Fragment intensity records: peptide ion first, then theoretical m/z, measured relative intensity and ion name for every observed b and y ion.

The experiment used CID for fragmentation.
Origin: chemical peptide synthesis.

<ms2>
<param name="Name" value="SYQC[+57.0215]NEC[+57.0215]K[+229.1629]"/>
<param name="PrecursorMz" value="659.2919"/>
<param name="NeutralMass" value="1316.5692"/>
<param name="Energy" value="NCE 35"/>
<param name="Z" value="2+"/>
<productMz>251.103 376.276 379.161 390.200 470.215 536.306 539.192 615.776 653.235 665.349 779.392 782.277 939.423 942.308</productMz>
<rel>7 71 12 5 10 100 20 17 2 10 27 20 34 15</rel>
<ion>"b2" "y1" "b3" "y4^2" "y5^2" "y2" "b4" "y7^2" "b5" "y3" "y4" "b6" "y5" "b7"</ion>
</ms2>

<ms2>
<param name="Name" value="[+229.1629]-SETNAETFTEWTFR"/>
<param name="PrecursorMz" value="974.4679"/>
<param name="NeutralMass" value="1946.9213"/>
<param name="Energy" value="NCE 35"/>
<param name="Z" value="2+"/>
<productMz>317.202 322.187 423.235 446.245 544.264 547.292 609.314 644.304 661.335 732.373 738.357 816.370 839.405 861.415 962.463 986.473 1087.521 1109.531 1210.579 1216.563 1287.600 1339.621 1401.643 1502.691 1525.701 1626.749 1631.734 1773.817</productMz>
<rel>12 4 8 41 4 22 100 6 53 47 16 8 24 92 20 24 82 31 22 39 37 80 33 57 18 10 24 25</rel>
<ion>"b1" "y2" "y3" "b2" "y8^2" "b3" "y4" "y10^2" "b4" "b5" "y5" "y13^2" "y6" "b6" "b7" "y7" "y8" "b8" "b9" "y9" "y10" "b10" "y11" "y12" "b11" "b12" "y13" "b13"</ion>
</ms2>

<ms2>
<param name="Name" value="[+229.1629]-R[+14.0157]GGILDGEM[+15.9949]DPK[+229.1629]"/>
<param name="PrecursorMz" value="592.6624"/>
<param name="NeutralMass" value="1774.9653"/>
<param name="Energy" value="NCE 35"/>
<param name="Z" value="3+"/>
<productMz>237.168 368.199 370.753 376.276 428.266 457.308 473.328 521.298 594.816 627.414 652.329 735.391 740.498 855.525 912.546 921.455 1041.589</productMz>
<rel>4 1 3 5 100 2 78 22 2 1 40 3 2 4 1 15 3</rel>
<ion>"y2^2" "y4^2" "b5^2" "y1" "b6^2" "b2" "y2" "b8^2" "b9^2" "b4" "b10^2" "y4" "b5" "b6" "b7" "y6" "b8"</ion>
</ms2>

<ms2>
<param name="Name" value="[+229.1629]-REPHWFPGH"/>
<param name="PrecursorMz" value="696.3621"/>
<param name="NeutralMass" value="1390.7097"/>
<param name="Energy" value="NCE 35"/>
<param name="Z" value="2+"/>
<productMz>213.098 310.151 322.153 375.216 386.271 439.209 457.219 468.256 503.730 515.314 541.790 590.317 612.367 618.827 643.299 749.426 780.358 877.410 935.505 1006.453 1082.573 1236.648</productMz>
<rel>2 51 5 2 32 5 29 20 10 44 56 12 12 83 95 27 5 46 37 5 100 29</rel>
<ion>"y2" "y3" "y5^2" "b4^2" "b1" "y7^2" "y4" "b5^2" "y8^2" "b2" "b6^2" "b7^2" "b3" "b8^2" "y5" "b4" "y6" "y7" "b5" "y8" "b6" "b8"</ion>
</ms2>

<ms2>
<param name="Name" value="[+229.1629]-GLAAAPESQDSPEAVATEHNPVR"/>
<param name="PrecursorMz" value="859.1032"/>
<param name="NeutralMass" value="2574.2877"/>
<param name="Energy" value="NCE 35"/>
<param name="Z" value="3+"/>
<productMz>287.192 311.675 371.240 376.196 400.276 426.720 462.238 471.313 485.283 511.773 542.350 547.291 611.812 613.387 622.342 660.339 703.855 710.440 751.385 761.368 825.398 839.482 852.432 868.914 923.469 926.514 933.435 981.961 1017.480 1022.538 1046.013 1052.998 1054.573 1088.517 1093.575 1103.035 1151.561 1169.600 1201.095 1222.617 1256.632 1319.670 1406.702 1482.727 1521.729 1553.765 1652.833 1723.870 1953.960</productMz>
<rel>2 1 13 3 7 2 6 14 17 5 37 10 4 100 34 42 44 2 20 8 3 31 7 7 80 12 1 20 5 36 15 2 14 5 20 37 3 39 13 7 49 33 8 4 5 3 3 1 1</rel>
<ion>"b1" "y5^2" "y3" "y6^2" "b2" "y7^2" "y8^2" "b3" "y4" "y9^2" "b4" "y10^2" "y11^2" "b5" "y5" "y12^2" "y13^2" "b6" "y6" "y14^2" "y15^2" "b7" "y7" "y16^2" "y8" "b8" "y17^2" "y18^2" "y19^2" "y9" "b19^2" "y20^2" "b9" "y21^2" "y10" "b20^2" "b21^2" "b10" "b22^2" "y11" "b11" "y12" "y13" "b13" "y14" "b14" "b15" "b16" "b18"</ion>
</ms2>

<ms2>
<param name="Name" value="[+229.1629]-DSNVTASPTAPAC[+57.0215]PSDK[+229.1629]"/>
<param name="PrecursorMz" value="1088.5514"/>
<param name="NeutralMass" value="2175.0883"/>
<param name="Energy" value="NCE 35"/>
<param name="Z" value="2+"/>
<productMz>345.197 376.276 432.229 491.303 546.272 578.335 645.341 675.387 746.388 815.919 817.425 835.418 904.457 906.455 1001.510 1003.508 1074.545 1102.558 1173.595 1175.593 1270.648 1272.646 1341.685 1359.678 1430.715 1501.715 1531.762 1630.831 1800.827 1831.906</productMz>
<rel>4 22 3 2 14 1 18 33 20 2 37 13 66 6 2 100 8 11 41 7 1 64 9 27 10 11 13 2 13 4</rel>
<ion>"b1" "y1" "b2" "y2" "b3" "y3" "b4" "y4" "b5" "y14^2" "b6" "y5" "b7" "y6" "b8" "y7" "y8" "b9" "b10" "y9" "b11" "y10" "b12" "y11" "y12" "b13" "y13" "y14" "b16" "y16"</ion>
</ms2>

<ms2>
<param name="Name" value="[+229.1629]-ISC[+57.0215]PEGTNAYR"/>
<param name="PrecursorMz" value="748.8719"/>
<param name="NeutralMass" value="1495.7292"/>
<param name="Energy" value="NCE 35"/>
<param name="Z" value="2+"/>
<productMz>343.254 409.219 430.286 523.262 534.232 590.317 624.310 681.331 687.370 810.374 816.412 873.434 907.427 974.481 1067.458 1088.524 1154.490 1159.562 1322.625</productMz>
<rel>30 8 15 4 2 40 11 83 13 9 62 9 57 11 17 9 100 25 25</rel>
<ion>"b1" "y3" "b2" "y4" "y9^2" "b3" "y5" "y6" "b4" "y7" "b5" "b6" "y8" "b7" "y9" "b8" "y10" "b9" "b10"</ion>
</ms2>